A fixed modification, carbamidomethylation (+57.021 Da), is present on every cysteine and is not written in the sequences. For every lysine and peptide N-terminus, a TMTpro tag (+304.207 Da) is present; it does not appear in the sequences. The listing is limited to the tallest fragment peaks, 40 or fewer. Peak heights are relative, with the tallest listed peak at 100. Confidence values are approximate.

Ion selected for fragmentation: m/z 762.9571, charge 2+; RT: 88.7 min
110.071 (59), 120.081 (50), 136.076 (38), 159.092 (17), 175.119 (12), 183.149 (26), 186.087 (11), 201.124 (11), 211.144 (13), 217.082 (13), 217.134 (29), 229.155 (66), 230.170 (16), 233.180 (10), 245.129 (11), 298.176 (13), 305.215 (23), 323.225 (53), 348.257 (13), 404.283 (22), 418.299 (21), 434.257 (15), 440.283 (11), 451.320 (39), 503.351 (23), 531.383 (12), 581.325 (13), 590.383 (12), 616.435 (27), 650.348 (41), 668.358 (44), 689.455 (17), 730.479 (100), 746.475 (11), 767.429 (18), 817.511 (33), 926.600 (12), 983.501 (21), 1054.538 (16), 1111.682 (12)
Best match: VVLNPVNAGQPL (99%)
PTMs: only the fixed ones; Formula: C63[13C]7H118N16[15N]2O19; Monoisotopic mass: 1523.8996 Da; Share of listed intensity explained: 30%; Bond coverage: 7 of 11; Observed mass: 1523.900 Da; Peptide ends: one end was not made by the enzyme
Ion assignments: b4 = 730.479; y2 = 229.155; b3 = 616.435; cleaved tag = 305.215; b2 = 503.351; b1 = 404.283; y2-18 = 211.144; b6 = 926.600; b8 = 1111.682

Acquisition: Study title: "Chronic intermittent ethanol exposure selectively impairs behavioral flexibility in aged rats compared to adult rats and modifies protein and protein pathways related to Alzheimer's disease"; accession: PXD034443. In terms of species, the sample is from Rattus norvegicus. Sample conditions: material: hippocampus; time: aged (70 weeks old at start); tmt mix: ethanol gavage and water gavage rats; fraction: 10. Protein cleavage by trypsin. The mass spectrometer used for acquisition was Q Exactive HF.